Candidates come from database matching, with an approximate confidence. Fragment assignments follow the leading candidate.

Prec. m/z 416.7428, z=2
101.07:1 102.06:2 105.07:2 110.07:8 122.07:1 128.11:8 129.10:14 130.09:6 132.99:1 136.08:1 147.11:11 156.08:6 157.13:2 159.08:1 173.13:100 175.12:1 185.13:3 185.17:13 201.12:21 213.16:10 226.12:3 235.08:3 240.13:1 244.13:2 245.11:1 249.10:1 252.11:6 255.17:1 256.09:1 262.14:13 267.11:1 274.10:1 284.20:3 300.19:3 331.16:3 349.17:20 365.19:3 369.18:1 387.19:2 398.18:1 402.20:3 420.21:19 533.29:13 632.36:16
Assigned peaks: y1 (147.11), y2 (262.14), y3 (349.17), y4 (420.21), y5 (533.29), y6 (632.36), b2 (201.12), b3 (300.19), y1-H2O (129.10), y1-NH3 (130.09), y2-H2O (244.13), y2-NH3 (245.11), y3-H2O (331.16), y4-H2O (402.20), a2 (173.13), int. LA-CO (157.13), int. AS (159.08), int. LA (185.13), int. IV-CO (185.17), int. IV (213.16), int. ASD-H2O (256.09), int. ASD (274.10), int. VLA (284.20), int. LASD (387.19)
Peptide call: SIVLASDK
ID confidence: 0.99
Formula: C36H65N9O13 | Theoretical neutral mass: 831.4702 Da | Precursor error: +1.0 ppm | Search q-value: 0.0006 | Species: Rattus norvegicus | Measured neutral mass: 831.471 Da | Peptide ends: one end was not made by the enzyme | Residues whose order the peaks leave open: S1-I2

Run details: Organism of origin: Rattus norvegicus. Conditions of this sample: method: nanoLC-MS/MS, data-dependent acquisition, label-free. The peptides come from proteins digested with trypsin.